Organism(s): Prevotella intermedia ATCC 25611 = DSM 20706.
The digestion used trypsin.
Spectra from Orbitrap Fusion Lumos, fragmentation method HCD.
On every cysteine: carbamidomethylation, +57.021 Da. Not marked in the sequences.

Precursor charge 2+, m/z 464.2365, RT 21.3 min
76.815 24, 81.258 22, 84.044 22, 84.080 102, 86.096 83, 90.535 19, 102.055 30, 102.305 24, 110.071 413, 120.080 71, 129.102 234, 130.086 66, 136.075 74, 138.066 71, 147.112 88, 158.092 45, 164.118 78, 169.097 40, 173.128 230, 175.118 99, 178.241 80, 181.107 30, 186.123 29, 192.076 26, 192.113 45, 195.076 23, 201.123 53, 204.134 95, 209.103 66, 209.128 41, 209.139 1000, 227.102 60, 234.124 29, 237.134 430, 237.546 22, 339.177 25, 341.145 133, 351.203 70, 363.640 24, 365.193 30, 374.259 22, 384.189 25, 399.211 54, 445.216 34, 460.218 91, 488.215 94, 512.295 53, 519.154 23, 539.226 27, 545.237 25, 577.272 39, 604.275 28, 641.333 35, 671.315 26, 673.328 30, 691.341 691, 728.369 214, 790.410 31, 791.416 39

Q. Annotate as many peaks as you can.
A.
y1: 147.112
y2: 204.134
y3: 351.203
y6: 691.341
y7: 790.410
b2: 237.134
b5: 577.272
y1-H2O: 129.102
y1-NH3: 130.086
y2-H2O: 186.123
y6-H2O: 673.328
b4-H2O: 445.216
a2: 209.139
PE internal: 227.102
PEN internal: 341.145
PENF internal: 488.215
PENFG internal: 545.237
immonium E-H2O: 84.044
immonium K-NH3: 84.080
immonium E: 102.055
immonium H: 110.071
immonium F: 120.080

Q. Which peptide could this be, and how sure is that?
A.
1. HVPENFGK (0.99)

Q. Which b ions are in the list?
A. b2 and b5.

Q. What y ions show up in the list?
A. y1, y2, y3, y6 and y7.

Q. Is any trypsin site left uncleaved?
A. There are none.